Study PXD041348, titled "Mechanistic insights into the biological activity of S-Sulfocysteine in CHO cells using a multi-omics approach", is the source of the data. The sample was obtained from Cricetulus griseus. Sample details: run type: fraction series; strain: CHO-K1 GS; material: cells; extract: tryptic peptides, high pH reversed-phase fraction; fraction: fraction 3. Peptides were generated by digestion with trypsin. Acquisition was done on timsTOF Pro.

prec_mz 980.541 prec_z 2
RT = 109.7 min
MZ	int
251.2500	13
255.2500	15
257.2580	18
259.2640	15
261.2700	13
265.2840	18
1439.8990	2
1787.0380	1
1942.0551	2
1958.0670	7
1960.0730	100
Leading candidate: (ac)-MTMDK(tmtpro)SELVQK(tmtpro)
Estimated probability: 0.60
Alternative assignments: another sequence or form, probability 0.40
Precursor neutral mass: 1959.067 Da
Identified fragments:
- y7, 1439.8990
- y10, 1787.0380
- precursor, 1960.0730